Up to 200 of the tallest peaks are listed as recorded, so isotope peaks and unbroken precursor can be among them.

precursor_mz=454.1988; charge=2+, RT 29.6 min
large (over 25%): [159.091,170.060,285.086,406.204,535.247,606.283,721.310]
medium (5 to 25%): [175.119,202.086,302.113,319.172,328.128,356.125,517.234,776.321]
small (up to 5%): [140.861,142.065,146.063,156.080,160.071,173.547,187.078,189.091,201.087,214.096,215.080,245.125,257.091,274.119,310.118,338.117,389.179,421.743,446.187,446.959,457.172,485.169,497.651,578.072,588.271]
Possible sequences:
#1 WDAESGSR: 0.99
Modified residues: none | Precursor error: -0.1 ppm | Intensity explained: 69% | Cleavages seen: 6 of 7 | Observed mass: 906.383 Da | Residues the ladder does not order: G6-S7
Identified fragments: 175.119 (y1 +R); 319.172 (y3 +GS); 406.204 (y4 +S); 535.247 (y5 +E); 606.283 (y6 +A); 721.310 (y7 +D); 302.113 (b2 +WD); 245.125 (y2-NH3); 389.179 (y4-NH3); 517.234 (y5-H2O); 588.271 (y6-H2O); 274.119 (a2); 201.087 (internal AE); 159.091 (imm. W)

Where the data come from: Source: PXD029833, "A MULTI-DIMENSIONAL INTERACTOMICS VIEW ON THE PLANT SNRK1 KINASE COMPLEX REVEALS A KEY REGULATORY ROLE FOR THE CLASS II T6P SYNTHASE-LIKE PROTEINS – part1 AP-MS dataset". This one is from Arabidopsis thaliana. Protease: trypsin.